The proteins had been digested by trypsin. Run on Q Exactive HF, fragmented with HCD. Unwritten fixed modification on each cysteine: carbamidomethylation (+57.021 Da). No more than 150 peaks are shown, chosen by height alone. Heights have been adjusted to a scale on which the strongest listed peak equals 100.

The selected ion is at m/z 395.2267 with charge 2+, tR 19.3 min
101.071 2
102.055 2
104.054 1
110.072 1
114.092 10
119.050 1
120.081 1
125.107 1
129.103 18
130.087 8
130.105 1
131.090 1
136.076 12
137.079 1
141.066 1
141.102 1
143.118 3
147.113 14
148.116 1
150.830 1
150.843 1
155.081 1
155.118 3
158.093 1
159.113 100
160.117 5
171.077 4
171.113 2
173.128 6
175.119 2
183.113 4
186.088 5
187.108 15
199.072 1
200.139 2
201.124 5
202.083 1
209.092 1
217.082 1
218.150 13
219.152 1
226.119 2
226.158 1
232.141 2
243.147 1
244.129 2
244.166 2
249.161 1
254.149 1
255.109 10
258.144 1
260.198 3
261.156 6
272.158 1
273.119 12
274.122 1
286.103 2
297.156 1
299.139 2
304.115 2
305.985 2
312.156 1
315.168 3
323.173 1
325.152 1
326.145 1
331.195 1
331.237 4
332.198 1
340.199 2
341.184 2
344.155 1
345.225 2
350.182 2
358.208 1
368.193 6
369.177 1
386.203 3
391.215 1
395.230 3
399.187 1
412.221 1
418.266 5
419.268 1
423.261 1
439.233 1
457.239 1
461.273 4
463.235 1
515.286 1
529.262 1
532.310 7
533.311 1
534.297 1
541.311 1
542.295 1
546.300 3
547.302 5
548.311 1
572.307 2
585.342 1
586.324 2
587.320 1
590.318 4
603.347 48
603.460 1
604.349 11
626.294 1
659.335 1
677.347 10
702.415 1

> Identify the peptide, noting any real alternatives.
* SVANSIAK: near certain, 99%

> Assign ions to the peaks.
129.103 y1-H2O, 130.087 y1-NH3, 130.105 y1-H2O isotope, 131.090 y1-NH3 isotope, 143.118 int VA-CO, 147.113 y1, 148.116 y1 isotope, 158.093 int AN-CO, 159.113 a2, 160.117 a2 isotope, 171.113 int VA, 186.088 int AN, 187.108 b2, 200.139 y2-H2O, 201.124 y2-NH3, 202.083 int NS, 218.150 y2, 219.152 y2 isotope, 255.109 int ANS-H2O, 258.144 b3, 273.119 int ANS, 274.122 int ANS isotope, 297.156 int NSI-H2O, 315.168 int NSI, 331.237 y3, 386.203 int ANSI, 395.230 p^2, 418.266 y4, 419.268 y4 isotope, 515.286 y5-NH3, 532.310 y5, 533.311 y5 isotope, 572.307 b6, 585.342 y6-H2O, 586.324 y6-NH3, 603.347 y6, 604.349 y6 isotope, 702.415 y7

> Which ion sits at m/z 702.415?
Peak at m/z 702.415, assigned y7: the last 7 residues (VANSIAK), charge 1+.

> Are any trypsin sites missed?
There are none.

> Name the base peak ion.
Peak at m/z 159.113, assigned a2: the first 2 residues (SV), charge 1+, minus CO.

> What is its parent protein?
Transcription termination factor Rho (rho, Q180Y6), residues 300 to 307.